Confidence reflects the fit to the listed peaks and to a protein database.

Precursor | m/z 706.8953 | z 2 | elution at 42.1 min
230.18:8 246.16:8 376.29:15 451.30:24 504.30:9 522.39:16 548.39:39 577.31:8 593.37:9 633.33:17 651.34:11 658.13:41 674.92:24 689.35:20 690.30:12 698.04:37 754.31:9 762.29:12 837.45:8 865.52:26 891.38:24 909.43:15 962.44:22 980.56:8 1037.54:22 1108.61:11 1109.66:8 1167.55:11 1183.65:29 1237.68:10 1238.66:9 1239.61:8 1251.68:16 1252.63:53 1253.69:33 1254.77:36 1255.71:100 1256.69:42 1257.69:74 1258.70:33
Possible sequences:
1) (tmtpro)-AQEEEAK(tmtpro) | 99%
Chemical formula: C48[13C]14H103N11[15N]4O21; Calculated mass: 1411.7804 Da; Precursor mass error: -3.1 ppm; Matched intensity: 24%; Backbone bonds with an ion: 6 of 6; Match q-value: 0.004; From protein: S phase cyclin A-associated protein in the endoplasmic reticulum (SCAPER, Q9BY12); Species: Homo sapiens; Precursor neutral mass: 1411.776 Da
Peaks accounted for:
| m/z | ion |
|---|---|
| 376.29 | b1 |
| 451.30 | y1 |
| 504.30 | b2 |
| 522.39 | y2 |
| 633.33 | b3 |
| 651.34 | y3 |
| 698.04 | p-H2O²⁺ |
| 762.29 | b4 |
| 891.38 | b5 |
| 909.43 | y5 |
| 962.44 | b6 |
| 1037.54 | y6 |

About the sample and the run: The sample material stems from Homo sapiens. Sample details: strain: HEK293; material: streptavidin pulldown of cell lysate; extract: biotinylated proteins (BASU proximity labelling, streptavidin enrichment); mixed conditions: ZIKV sfRNA-BoxB or control RNA motif, Zika virus or mock infection. Enzyme: trypsin. Recorded with CID fragmentation (instrument: Q Exactive HF). Fragment masses are of low resolution, good to about 0.5 m/z.